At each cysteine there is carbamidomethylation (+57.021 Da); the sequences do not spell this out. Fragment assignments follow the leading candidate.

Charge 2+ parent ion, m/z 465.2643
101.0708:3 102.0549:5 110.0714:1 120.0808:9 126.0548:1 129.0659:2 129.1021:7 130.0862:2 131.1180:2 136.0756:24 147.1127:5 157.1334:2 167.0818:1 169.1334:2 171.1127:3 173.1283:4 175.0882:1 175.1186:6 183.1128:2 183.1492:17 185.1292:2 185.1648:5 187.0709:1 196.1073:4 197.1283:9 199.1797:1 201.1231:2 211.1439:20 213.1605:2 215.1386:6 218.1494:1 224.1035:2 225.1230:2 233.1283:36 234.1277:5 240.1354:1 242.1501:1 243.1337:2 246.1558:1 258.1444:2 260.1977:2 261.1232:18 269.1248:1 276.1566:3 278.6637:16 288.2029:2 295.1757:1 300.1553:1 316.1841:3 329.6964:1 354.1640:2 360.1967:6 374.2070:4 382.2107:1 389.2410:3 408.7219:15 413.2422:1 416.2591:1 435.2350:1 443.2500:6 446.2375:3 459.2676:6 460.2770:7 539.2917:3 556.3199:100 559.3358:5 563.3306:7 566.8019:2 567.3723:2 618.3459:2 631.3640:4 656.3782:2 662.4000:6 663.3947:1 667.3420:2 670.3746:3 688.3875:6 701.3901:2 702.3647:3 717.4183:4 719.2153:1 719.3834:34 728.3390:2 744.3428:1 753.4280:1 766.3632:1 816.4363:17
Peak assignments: [(136.0756, "immonium Y"), (175.1186, "y(1)"), (183.1492, "a(2)"), (211.1439, "b(2)"), (233.1283, "int. PY-CO"), (261.1232, "int. PY"), (269.1248, "int. PGN"), (278.6637, "y(5)++"), (288.2029, "y(2)"), (360.1967, "y(6)++"), (374.2070, "b(3)"), (382.2107, "int. PGNI"), (408.7219, "y(7)++"), (459.2676, "y(4)"), (539.2917, "y(5)-NH3"), (556.3199, "y(5)"), (719.3834, "y(6)"), (816.4363, "y(7)")]
Assignment: LPYPGNIR [99%]
Modifications: none | Molecular formula: C43H68N12O11 | Intensity explained: 63% | Backbone bonds with an ion: 6 of 7 | Measured neutral mass: 928.514 Da

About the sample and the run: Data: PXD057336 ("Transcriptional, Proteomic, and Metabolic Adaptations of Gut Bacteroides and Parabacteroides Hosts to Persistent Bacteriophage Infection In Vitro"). Digestion protease: trypsin. How were the spectra acquired? On Orbitrap Exploris 480, using HCD.